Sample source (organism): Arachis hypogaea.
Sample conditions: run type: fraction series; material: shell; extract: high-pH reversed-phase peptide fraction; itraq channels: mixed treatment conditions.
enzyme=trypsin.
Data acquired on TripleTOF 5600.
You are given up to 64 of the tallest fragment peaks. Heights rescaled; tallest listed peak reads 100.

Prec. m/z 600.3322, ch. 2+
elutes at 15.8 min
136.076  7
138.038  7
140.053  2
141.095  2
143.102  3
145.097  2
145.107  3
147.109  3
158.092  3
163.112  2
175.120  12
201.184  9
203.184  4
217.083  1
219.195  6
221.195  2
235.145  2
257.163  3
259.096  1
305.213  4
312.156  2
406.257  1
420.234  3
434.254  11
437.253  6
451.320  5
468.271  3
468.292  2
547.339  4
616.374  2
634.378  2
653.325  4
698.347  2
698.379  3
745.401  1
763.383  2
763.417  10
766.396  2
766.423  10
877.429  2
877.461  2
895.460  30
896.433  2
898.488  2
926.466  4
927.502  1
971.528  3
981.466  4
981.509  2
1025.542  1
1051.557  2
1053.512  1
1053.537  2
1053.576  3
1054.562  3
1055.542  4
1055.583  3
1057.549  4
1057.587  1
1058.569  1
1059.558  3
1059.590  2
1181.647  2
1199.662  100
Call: [+304.2054]-ELSEYVR (0.99)
Mods: an iTRAQ 8-plex tag on the N-terminus | Formula: C46[13C]7H86N13[15N]O17 | Error: -0.2 ppm | Matched intensity: 52% | Protein: Legume lectin domain-containing protein (Ahy_A09g041451, A0A445BCT0) | Position in protein: 228-234 | Measured neutral mass: 1198.650 Da | Order taken from the database: none
Assignments: imm(Y) at 136.076, y(1)-NH3 at 158.092, y(1) at 175.120, y(2)-NH3 at 257.163, intact tag at 305.213, a(1) at 406.257, b(1) at 434.254, y(3) at 437.253, b(2) at 547.339, b(3) at 634.378, y(5) at 653.325, b(4)-H2O at 745.401, b(4) at 763.417, y(6) at 766.396, b(5) at 926.466, b(6) at 1025.542, parent at 1199.662